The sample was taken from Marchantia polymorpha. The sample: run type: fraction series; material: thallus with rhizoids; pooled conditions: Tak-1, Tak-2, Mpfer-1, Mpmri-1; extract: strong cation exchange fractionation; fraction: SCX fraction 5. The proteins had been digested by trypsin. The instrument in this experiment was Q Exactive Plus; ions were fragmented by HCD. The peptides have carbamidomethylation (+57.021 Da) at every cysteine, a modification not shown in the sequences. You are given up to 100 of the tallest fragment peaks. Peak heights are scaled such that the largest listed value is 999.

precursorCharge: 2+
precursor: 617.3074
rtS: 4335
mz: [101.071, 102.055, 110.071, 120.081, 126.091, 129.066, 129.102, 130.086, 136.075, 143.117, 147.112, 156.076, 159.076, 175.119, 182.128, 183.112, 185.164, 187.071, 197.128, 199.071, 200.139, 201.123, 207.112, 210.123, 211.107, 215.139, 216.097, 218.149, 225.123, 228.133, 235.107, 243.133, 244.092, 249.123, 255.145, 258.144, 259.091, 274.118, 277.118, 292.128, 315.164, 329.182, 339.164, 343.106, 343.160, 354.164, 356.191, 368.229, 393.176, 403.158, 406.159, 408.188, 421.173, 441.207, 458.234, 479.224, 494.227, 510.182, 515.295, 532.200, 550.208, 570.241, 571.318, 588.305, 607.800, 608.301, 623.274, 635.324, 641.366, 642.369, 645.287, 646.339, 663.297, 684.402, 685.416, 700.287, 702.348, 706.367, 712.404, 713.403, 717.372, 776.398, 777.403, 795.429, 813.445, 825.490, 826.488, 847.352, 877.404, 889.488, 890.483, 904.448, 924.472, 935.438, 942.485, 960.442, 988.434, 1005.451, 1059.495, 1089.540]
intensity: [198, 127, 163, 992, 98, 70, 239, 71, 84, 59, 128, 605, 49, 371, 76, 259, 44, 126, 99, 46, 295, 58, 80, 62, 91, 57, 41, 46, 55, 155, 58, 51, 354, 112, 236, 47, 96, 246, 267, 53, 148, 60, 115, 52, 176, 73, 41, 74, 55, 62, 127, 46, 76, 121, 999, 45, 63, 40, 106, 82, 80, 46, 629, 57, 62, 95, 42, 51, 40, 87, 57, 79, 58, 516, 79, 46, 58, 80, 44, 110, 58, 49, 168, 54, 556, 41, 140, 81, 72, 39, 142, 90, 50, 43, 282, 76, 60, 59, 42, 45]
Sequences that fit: {"GSFEEILPADR": "99%"}
Chemical formula: C54H84N14O19
Mass error: -2.8 ppm
Intensity explained: 50%
Bonds covered: 6 of 10
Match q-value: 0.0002
Measured neutral mass: 1232.600 Da
Residues the ladder does not order: G1-F3, P8-D10
Annotation:
ion	m/z
imm. E	102.055
imm. F	120.081
int. AD-CO	159.076
y1+	175.119
int. AD	187.071
int. SF-CO	207.112
int. EI-CO	215.139
int. EI-H2O	225.123
int. SF	235.107
int. EI	243.133
int. FE-CO	249.123
int. EE	259.091
b3-H2O+	274.118
int. FE	277.118
b3+	292.128
a4+	393.176
b4-H2O+	403.158
int. FEE	406.159
b4+	421.173
y4-NH3+	441.207
y4+	458.234
b5-H2O+	532.200
b5+	550.208
y5+	571.318
prec-H2O++	608.301
b6-H2O+	645.287
b6+	663.297
y6+	684.402
y7-H2O+	795.429
y7+	813.445
y8-H2O+	924.472
y8+	942.485
b10+	1059.495